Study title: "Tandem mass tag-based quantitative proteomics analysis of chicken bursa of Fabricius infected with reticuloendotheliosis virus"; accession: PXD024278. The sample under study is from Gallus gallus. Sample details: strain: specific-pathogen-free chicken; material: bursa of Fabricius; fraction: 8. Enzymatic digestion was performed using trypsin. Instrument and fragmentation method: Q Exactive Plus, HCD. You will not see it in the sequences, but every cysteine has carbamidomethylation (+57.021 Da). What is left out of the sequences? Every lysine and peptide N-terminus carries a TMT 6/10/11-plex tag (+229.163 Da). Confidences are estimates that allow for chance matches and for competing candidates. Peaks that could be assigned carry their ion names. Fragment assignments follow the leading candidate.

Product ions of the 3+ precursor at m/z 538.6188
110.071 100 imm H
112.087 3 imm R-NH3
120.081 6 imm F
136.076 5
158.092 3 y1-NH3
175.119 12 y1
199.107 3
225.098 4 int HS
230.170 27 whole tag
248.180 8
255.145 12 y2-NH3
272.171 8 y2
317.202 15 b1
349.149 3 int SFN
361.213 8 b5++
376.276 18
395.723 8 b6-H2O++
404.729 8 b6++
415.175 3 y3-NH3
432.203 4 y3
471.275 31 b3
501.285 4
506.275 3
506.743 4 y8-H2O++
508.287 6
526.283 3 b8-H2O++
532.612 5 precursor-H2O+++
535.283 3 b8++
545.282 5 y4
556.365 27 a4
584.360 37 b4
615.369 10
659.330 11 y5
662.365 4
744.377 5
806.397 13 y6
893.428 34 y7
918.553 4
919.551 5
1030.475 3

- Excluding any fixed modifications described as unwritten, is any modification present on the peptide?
  No, there is none to report.

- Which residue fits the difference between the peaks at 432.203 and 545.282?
  Observed 113.079, residue mass 113.084, matched to leucine or isoleucine (L/I).

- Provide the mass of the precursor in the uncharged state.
  (m/z − 1.00728) × 3 = 1612.835 Da.

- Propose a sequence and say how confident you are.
  * SPGIHSFNLCPR	firm, 99%

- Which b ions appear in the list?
  b1, b3, b4, b5, b6 and b8.

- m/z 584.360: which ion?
  m/z 584.360 is identified as b4, representing the first 4 residues (SPGI), charge 1+.

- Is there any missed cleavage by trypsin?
  None present.